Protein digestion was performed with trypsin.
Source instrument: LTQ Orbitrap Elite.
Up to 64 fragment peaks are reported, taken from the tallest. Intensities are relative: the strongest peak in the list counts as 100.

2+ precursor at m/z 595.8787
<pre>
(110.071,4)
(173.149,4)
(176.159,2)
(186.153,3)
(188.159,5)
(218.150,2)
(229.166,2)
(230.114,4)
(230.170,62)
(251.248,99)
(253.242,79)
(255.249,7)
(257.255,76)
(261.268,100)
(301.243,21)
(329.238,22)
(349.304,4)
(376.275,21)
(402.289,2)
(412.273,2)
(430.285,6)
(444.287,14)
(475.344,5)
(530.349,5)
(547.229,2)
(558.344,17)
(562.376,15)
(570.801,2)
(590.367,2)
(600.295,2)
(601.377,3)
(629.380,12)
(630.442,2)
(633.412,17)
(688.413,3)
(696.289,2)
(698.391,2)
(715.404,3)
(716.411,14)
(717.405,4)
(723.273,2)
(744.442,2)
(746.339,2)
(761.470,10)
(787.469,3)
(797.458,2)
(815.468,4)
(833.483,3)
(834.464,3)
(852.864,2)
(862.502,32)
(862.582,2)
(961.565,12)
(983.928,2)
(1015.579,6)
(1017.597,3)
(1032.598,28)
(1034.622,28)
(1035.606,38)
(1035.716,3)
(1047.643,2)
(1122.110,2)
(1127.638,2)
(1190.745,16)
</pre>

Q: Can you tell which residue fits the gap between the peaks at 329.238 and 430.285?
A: The spacing comes out at 101.047. That corresponds to threonine (T), residue mass 101.048.

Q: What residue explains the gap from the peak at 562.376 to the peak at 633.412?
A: The observed gap, 71.036, agrees with the residue mass of alanine (A), 71.037.

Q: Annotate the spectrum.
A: 230.170 -> intact tag; 329.238 -> b1; 376.275 -> y1; 301.243 -> a1; 633.412 -> y4; 558.344 -> b3; 1190.745 -> p; 562.376 -> y3; 716.411 -> b5; 629.380 -> b4; 761.470 -> y5; 430.285 -> b2; 530.349 -> a3; 475.344 -> y2; 688.413 -> a5; 402.289 -> a2; 744.442 -> y5-NH3; 412.273 -> b2-H2O

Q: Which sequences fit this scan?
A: [TMT6plex]-VTQASVK[TMT6plex]
Match confidence: 99%